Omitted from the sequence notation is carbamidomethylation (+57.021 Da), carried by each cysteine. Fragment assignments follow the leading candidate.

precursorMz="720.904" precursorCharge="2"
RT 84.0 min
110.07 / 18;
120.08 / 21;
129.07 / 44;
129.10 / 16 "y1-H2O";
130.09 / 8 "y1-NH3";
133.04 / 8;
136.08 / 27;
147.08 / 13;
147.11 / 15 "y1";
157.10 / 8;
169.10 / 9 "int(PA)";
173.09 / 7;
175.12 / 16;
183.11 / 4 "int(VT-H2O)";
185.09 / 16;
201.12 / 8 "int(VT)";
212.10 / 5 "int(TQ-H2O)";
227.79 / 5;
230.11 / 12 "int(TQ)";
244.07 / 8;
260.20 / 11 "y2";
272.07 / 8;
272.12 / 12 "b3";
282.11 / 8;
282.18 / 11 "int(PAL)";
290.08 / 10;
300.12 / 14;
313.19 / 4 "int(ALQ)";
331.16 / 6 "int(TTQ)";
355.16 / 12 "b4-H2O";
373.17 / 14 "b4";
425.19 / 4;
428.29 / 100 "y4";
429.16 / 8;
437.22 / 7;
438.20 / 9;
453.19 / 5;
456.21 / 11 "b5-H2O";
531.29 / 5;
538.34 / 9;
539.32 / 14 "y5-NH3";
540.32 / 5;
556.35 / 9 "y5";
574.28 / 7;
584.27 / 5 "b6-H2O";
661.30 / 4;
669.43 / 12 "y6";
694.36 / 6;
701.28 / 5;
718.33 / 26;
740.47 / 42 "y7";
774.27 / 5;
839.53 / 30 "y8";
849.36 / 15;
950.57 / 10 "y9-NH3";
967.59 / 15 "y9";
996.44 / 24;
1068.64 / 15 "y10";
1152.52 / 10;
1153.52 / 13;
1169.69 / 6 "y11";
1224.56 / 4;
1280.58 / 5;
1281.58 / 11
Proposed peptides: {"GDVTTQVALQPALK": "confident, 99%"}
Formula: C63H109N17O21 | Calculated monoisotopic mass: 1439.7984 Da | Intensity explained: 50% | Bonds covered: 10 of 13 | Precursor neutral mass: 1439.793 Da
Probable second peptide in the scan: ECPSDECGAGVFMGSHFDR/3 at m/z 719.95, with y1 175.12, b2 290.08, y3 437.22, y5 661.30, y6 718.33, y7 849.36, y8 996.44, y12 1280.58

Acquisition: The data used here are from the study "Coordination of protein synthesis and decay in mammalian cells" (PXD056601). Sample from Mus musculus. Digestion of the proteins employed trypsin. Spectra from Orbitrap Exploris 480, fragmentation method HCD.